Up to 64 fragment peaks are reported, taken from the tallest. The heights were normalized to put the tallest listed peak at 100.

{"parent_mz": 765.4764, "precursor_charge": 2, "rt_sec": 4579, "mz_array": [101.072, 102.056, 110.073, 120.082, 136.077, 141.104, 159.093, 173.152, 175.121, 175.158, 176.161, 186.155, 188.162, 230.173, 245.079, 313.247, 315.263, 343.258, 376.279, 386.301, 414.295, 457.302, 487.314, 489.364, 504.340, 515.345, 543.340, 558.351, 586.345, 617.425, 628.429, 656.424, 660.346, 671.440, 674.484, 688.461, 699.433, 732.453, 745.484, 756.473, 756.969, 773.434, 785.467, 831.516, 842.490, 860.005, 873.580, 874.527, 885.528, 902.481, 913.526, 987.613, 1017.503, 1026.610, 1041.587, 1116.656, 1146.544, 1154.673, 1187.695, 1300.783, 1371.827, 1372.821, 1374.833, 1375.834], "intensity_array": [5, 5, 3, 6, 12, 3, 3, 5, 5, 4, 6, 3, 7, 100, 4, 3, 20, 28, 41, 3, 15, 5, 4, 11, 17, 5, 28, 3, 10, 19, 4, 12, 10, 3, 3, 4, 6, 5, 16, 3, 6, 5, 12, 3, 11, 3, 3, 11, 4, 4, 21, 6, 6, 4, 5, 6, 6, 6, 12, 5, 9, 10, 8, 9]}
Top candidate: (tmt)-LAELEGALQK(tmt)
Confidence: 0.99
Mods: a TMT 6/10/11-plex tag on the N-terminus and a TMT 6/10/11-plex tag on K10; Molecular formula: C63[13C]8H122N14[15N]2O20; Backbone bonds with an ion: 9 of 9; Measured neutral mass: 1528.938 Da; Stretches of unproven order: none
Fragment annotation: 101.072: imm Q; 102.056: imm E; 230.173: cleaved tag; 315.263: a_1; 343.258: b_1; 376.279: y_1; 386.301: a_2; 414.295: b_2; 487.314: y_2-NH3; 504.340: y_2; 515.345: a_3; 543.340: b_3; 617.425: y_3; 628.429: a_4; 656.424: b_4; 671.440: y_4-NH3; 688.461: y_4; 745.484: y_5; 756.473: p-H2O++; 756.969: p-NH3++; 785.467: b_5; 842.490: b_6; 874.527: y_6; 885.528: a_7; 913.526: b_7; 987.613: y_7; 1026.610: b_8; 1116.656: y_8; 1154.673: b_9; 1187.695: y_9

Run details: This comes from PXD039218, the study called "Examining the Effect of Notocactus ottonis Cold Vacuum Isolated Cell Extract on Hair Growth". Cleaved with trypsin. The peptide ions were fragmented by HCD; the mass spectrometer was Q Exactive.